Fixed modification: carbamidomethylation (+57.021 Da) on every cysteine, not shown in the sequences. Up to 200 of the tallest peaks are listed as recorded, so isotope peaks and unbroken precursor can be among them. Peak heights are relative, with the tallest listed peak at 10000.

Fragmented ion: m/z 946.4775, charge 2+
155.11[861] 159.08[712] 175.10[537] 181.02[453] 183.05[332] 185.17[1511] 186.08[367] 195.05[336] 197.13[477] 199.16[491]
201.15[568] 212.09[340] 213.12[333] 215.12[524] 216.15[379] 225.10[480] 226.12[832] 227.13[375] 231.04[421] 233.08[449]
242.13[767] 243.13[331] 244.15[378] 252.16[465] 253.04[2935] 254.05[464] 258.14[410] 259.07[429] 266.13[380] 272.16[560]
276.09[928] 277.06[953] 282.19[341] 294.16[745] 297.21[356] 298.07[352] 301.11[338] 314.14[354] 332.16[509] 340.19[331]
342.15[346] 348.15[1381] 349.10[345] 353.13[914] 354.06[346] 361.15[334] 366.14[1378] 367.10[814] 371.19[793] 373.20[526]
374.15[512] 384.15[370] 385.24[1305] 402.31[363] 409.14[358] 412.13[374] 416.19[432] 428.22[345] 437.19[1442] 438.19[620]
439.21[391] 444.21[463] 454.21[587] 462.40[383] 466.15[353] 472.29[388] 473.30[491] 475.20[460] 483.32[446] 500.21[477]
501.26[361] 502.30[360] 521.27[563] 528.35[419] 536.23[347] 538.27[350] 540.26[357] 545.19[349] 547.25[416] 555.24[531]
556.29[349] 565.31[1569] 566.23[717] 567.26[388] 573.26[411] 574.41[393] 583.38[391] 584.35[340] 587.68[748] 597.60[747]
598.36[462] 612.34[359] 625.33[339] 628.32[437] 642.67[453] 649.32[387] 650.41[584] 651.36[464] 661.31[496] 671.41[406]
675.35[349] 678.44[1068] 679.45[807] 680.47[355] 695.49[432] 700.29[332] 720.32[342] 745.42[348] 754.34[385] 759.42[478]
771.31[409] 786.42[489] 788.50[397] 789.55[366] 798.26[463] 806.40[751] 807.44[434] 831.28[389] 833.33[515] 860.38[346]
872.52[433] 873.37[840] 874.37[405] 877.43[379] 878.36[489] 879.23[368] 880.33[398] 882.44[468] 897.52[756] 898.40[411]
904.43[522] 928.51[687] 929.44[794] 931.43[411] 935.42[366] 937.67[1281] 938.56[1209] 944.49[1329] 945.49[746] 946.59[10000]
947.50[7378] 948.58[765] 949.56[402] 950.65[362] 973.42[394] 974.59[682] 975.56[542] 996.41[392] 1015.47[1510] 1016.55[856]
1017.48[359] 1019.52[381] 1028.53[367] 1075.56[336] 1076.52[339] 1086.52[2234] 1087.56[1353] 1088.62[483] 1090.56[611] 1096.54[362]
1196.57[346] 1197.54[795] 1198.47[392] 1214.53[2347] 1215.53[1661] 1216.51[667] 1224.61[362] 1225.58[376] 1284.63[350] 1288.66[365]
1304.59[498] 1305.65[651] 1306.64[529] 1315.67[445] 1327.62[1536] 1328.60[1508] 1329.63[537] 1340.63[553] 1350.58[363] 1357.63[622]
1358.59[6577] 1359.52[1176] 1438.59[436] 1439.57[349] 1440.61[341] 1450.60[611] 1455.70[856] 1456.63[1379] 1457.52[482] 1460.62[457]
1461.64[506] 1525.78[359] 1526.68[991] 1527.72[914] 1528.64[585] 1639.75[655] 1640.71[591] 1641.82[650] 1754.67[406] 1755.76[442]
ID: HDLAQLQAAASSAQDLSR(+10)
Confidence: high, 99%
Also possible: none found
PTMs: a heavy SILAC label on R18
Intensity explained: 29%
Backbone bonds with an ion: 14 of 17
Protein: Probable ATP-dependent RNA helicase DHX34 (DHX34, Q14147)
Location: 777-794
Protein's organism: Homo sapiens
Neutral mass: 1890.940 Da
Stretches of unproven order: H1-D2, S12-A13
Annotation:
| m/z | ion |
|---|---|
| 185.17 | y1 |
| 225.10 | a2 |
| 253.04 | b2 |
| 272.16 | y2 |
| 348.15 | b3-H2O |
| 366.14 | b3 |
| 385.24 | y3 |
| 437.19 | b4 |
| 500.21 | y4 |
| 547.25 | b5-H2O |
| 565.31 | b5 |
| 566.23 | b5 iso1 |
| 628.32 | y5 |
| 650.41 | a6 |
| 661.31 | b6-NH3 |
| 678.44 | b6 |
| 786.42 | y7 |
| 806.40 | b7 |
| 807.44 | b7 iso1 |
| 860.38 | b8-NH3 |
| 873.37 | y8 |
| 874.37 | y8 iso1 |
| 877.43 | b8 |
| 931.43 | b9-NH3 |
| 937.67 | p-H2O++ |
| 1015.47 | y10 |
| 1016.55 | y10 iso1 |
| 1019.52 | b10 |
| 1086.52 | y11 |
| 1087.56 | y11 iso1 |
| 1196.57 | y12-H2O |
| 1197.54 | y12-NH3 |
| 1198.47 | y12-NH3 iso1 |
| 1214.53 | y12 |
| 1215.53 | y12 iso1 |
| 1327.62 | y13 |
| 1328.60 | y13 iso1 |
| 1455.70 | y14 |
| 1526.68 | y15 |
| 1527.72 | y15 iso1 |
| 1639.75 | y16 |
| 1640.71 | y16 iso1 |

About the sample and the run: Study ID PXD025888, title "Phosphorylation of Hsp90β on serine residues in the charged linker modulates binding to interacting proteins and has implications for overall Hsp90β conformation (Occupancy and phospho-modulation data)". The sample analysed here came from Homo sapiens. Source instrument: Orbitrap Fusion. Fragment m/z values are accurate only to about 0.5.